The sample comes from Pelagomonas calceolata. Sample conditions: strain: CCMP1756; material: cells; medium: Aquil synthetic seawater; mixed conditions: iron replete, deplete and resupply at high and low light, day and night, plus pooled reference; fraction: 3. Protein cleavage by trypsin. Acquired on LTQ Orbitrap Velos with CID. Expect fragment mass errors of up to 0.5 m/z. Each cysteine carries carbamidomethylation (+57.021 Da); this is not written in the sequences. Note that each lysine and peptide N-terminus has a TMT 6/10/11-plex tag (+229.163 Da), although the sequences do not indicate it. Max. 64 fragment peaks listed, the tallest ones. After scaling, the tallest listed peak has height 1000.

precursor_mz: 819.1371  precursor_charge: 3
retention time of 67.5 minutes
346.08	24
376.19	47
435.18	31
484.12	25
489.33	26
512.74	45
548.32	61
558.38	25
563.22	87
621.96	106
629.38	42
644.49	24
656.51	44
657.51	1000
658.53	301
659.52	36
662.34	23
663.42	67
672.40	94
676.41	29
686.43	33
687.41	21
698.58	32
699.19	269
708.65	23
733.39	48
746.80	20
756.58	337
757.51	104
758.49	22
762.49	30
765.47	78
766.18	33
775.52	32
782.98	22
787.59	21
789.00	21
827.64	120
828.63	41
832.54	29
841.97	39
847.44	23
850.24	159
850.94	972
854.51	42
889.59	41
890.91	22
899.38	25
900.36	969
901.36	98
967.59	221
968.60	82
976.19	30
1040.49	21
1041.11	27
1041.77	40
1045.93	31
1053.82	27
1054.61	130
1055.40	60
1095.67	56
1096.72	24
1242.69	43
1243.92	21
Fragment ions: {"y_2": 489.33, "b_11++": 548.32, "b_4": 558.38, "b_12++": 621.96, "b_5": 629.38, "y_4": 657.51, "y_4 isotope": 658.53, "b_6": 686.43, "b_14-H2O++": 699.19, "y_5": 756.58, "y_5 isotope": 757.51, "y_6": 827.64, "y_6 isotope": 828.63, "b_17++": 850.94, "b_8": 854.51, "b_18++": 900.36, "b_9": 967.59, "b_9 isotope": 968.60, "y_8": 1041.77, "b_12": 1242.69}
Top candidate: AAADAGPAIGAFTADVAVPALK
Match probability: 99%
Mods: only the fixed ones
Molecular formula: C106[13C]8H185N25[15N]2O32
Calculated monoisotopic mass: 2454.3888 Da
Explained intensity: 72%
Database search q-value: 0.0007
Observed mass: 2454.389 Da
Residues whose order the peaks leave open: A1-D4, P7-A8, G10-A11, T13-A14, D15-V16, P19-A20, L21-K22